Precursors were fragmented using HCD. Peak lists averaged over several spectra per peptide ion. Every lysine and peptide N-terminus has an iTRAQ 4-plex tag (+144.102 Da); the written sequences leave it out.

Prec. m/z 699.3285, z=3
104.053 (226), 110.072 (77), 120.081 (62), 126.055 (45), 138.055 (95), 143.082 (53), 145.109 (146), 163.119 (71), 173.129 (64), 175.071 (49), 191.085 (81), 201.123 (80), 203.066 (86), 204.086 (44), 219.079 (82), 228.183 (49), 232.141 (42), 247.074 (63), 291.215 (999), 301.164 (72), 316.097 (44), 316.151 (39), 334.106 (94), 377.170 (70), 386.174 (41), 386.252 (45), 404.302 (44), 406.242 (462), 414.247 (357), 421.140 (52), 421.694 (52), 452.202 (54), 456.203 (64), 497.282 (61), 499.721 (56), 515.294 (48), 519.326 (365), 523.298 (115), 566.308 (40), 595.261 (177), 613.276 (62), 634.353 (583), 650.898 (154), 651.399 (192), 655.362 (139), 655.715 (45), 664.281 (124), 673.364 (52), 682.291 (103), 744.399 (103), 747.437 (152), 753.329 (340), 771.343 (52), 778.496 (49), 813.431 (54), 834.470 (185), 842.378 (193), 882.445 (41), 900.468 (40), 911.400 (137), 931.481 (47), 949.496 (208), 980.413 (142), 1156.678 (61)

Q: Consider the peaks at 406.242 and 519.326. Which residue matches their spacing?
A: The gap amounts to 113.084; the matching residue is leucine or isoleucine (L/I) at residue mass 113.084.

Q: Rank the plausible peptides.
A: SS[+79.9663]ITSAASSMDSLDIDK
Match confidence: high, 95%

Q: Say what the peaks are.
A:
104.053 immonium M
143.082 AA internal
145.109 tag ion
173.129 SL-CO internal
175.071 SS internal
191.085 SM-CO internal
201.123 SL internal
203.066 DS internal
219.079 SM internal
232.141 b1
247.074 MD internal
291.215 y1
301.164 b2-H3PO4
316.097 SMD-H2O internal
316.151 DSL internal
334.106 SMD internal
406.242 y2
414.247 b3-H3PO4
421.140 SSMD internal
515.294 b4-H3PO4
519.326 y3
595.261 b4-H2O
613.276 b4
634.353 y4
673.364 b6-H3PO4
682.291 b5-H2O
744.399 b7-H3PO4
747.437 y5
753.329 b6-H2O
771.343 b6
834.470 y6
842.378 b7
911.400 b8-H2O
931.481 y7-H2O
949.496 y7

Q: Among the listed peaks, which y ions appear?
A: y1, y2, y3, y4, y5, y6 and y7.

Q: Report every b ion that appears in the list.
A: b1, b4, b6 and b7.

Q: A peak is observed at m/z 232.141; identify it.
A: The peak at m/z 232.141 is assigned to b1, which represents the first residue (S), charge 1+.